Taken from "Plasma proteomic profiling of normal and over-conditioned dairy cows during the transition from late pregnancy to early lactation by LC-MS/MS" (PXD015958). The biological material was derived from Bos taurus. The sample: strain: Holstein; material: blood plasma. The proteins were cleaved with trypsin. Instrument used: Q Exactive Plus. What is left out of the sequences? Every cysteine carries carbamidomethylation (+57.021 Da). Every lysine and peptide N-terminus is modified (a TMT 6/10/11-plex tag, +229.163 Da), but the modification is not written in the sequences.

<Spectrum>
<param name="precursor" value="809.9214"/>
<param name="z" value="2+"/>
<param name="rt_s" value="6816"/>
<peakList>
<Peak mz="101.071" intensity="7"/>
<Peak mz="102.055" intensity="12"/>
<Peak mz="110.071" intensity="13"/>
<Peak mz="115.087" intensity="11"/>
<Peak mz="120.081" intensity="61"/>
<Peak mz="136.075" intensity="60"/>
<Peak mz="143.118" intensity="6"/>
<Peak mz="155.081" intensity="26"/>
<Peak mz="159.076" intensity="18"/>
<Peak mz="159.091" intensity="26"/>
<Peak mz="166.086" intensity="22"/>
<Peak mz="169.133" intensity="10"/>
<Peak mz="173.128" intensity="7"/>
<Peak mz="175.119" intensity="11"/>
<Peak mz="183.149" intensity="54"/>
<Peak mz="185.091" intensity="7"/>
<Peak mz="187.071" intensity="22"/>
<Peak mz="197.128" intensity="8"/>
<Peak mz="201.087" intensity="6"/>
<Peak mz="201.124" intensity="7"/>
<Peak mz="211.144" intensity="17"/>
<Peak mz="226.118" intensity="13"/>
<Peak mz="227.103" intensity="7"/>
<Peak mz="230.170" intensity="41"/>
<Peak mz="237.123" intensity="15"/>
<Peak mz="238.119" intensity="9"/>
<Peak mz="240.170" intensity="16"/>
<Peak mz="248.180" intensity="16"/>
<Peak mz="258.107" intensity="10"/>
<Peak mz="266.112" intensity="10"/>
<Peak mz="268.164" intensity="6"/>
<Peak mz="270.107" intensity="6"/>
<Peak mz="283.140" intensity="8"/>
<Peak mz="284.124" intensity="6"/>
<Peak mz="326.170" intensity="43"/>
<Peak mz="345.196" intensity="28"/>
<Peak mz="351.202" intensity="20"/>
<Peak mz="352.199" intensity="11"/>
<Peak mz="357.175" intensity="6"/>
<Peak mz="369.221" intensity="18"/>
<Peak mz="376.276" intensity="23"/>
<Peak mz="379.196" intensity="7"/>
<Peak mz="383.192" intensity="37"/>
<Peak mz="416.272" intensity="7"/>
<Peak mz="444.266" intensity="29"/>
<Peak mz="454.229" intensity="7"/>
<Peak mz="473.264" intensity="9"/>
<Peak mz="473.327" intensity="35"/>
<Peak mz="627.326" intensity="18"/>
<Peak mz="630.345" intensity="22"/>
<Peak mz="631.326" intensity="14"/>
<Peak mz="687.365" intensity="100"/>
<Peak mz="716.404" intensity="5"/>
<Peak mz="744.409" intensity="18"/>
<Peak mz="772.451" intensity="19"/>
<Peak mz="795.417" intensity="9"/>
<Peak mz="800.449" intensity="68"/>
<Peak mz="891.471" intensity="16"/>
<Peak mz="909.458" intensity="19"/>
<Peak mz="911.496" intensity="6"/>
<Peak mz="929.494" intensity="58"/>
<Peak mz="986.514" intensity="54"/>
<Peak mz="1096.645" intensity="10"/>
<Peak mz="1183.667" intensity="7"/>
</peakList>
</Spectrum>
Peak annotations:
b4: 687.37
b5: 800.45
imm. F: 120.08
b6: 929.49
b7: 986.51
int. PID: 326.17
intact tag: 230.17
int. GPID: 383.19
b2: 444.27
b1: 345.20
imm. W: 159.09
b3: 630.35
y1: 166.09
a5: 772.45
y2: 237.12
imm. E: 102.06
int. EGP-H2O: 266.11
int. DAA: 258.11
a2: 416.27
int. EGP: 284.12
int. GPI: 268.16
int. GIEG: 357.18
Shortlist:
  DVWGIEGPIDAAF (confidence 99%)
Molecular formula: C73[13C]4H112N15[15N]O22
Mass error: +2.5 ppm
Bonds covered: 9 of 12
Taxon: Bos taurus